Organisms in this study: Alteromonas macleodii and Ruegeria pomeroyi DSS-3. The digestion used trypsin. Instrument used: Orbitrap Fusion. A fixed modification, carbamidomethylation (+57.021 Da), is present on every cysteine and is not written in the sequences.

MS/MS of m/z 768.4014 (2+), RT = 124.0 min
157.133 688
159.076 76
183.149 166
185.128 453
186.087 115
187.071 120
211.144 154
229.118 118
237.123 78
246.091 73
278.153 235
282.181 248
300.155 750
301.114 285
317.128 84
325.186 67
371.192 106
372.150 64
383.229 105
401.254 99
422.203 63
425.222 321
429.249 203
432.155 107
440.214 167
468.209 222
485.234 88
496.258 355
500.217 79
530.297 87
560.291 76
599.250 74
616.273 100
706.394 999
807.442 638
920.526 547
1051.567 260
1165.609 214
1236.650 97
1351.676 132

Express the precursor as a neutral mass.
In daltons, 1534.788, from (m/z − 1.00728) × 2.

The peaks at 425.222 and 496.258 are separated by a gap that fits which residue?
For a gap of 71.036, the match is alanine (A), with residue mass 71.037.

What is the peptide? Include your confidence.
1. ALDANMLTPIAFMK, probability 0.99

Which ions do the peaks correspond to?
157.133 (a2) | 159.076 (int DA-CO) | 183.149 (int PI-CO) | 185.128 (b2) | 186.087 (int AN) | 187.071 (int DA) | 211.144 (int PI) | 229.118 (int LD) | 246.091 (int NM) | 278.153 (y2) | 282.181 (int PIA) | 300.155 (b3) | 301.114 (int DAN) | 317.128 (int ANM) | 371.192 (b4) | 383.229 (int TPIA) | 425.222 (y3) | 429.249 (int PIAF) | 432.155 (int DANM) | 468.209 (b5-NH3) | 485.234 (b5) | 496.258 (y4) | 560.291 (int PIAFM) | 599.250 (b6-NH3) | 616.273 (b6) | 706.394 (y6) | 807.442 (y7) | 920.526 (y8) | 1051.567 (y9) | 1165.609 (y10) | 1236.650 (y11) | 1351.676 (y12)